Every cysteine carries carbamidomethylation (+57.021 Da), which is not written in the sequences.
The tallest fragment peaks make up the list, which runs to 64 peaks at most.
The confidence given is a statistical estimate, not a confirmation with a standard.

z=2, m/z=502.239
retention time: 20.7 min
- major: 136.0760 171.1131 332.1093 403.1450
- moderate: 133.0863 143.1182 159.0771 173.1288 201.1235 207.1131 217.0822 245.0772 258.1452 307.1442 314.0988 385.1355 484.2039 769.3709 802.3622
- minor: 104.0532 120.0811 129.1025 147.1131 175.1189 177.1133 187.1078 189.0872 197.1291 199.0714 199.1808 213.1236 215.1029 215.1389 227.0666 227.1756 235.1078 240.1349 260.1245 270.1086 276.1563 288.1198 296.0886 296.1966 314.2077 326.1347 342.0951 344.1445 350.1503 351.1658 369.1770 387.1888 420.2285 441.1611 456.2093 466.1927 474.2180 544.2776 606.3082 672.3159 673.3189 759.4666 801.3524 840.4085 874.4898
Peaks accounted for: 129.1025 y(1)-H2O, 136.0760 immonium Y, 147.1131 y(1), 207.1131 a(2), 235.1078 b(2), 307.1442 y(2), 420.2285 y(3), 606.3082 y(4), 769.3709 y(5), 840.4085 y(6)
Suggested sequence: YAYWLCK
Probability correct: 99%
Modifications: only the fixed ones | Formula: C49H66N10O11S | Share of listed intensity explained: 18% | Backbone bonds with an ion: 6 of 6 | Protein's organism: Vibrio cholerae | Observed mass: 1002.463 Da

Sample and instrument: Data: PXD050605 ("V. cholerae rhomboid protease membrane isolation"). The sample material stems from Vibrio cholerae O1 biovar El Tor str. N16961. Membrane fractions of Vibrio cholerae wild type, a glpG deletion mutant and an rssP insertion mutant were compared by label-free proteomics. The aim was to find proteins that need the rhomboid proteases GlpG or RssP for membrane localization. Conditions of this sample: strain: N16961; material: membrane fraction; fraction: gel band 10. The digest was prepared with trypsin. The measurements were made on Orbitrap Fusion Lumos.